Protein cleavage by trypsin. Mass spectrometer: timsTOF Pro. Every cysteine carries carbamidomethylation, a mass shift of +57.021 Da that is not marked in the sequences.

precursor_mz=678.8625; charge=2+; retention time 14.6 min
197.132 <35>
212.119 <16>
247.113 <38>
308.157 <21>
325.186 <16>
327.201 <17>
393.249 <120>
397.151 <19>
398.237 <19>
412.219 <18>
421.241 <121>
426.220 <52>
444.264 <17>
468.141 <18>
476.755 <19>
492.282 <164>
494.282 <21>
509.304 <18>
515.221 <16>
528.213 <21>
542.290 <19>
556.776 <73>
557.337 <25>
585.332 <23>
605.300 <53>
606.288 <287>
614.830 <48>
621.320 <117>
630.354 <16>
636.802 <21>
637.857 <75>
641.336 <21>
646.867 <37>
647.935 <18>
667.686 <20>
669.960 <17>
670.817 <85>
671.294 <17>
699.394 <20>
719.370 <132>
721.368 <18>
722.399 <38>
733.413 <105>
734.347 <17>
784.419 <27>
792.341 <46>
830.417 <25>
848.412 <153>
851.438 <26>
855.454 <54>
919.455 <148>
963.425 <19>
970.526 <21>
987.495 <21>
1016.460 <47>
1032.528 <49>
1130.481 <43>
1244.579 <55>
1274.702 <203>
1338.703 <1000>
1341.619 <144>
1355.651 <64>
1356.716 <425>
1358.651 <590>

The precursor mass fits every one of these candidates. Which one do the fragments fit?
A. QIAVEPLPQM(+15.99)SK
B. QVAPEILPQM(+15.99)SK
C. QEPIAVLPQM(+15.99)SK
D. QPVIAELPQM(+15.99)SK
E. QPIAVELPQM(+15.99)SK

QPVIAELPQM(+15.99)SK (D). b and y ions that find a matching peak: 3 for A, 3 for B, 3 for C, 8 for D and 5 for E.

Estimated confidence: 99%
Fragment annotation: 606.288 is y5 | 719.370 is y6 | 848.412 is y7 | 919.455 is y8 | 1032.528 is y9 | 614.830 is y11++ | 325.186 is b3 | 509.304 is b5 | 542.290 is y5-CH4SO | 784.419 is y7-CH4SO | 855.454 is y8-CH4SO | 308.157 is b3-NH3 | 421.241 is b4-NH3 | 492.282 is b5-NH3 | 621.320 is b6-NH3 | 733.413 is b7-H2O | 1356.716 is precursor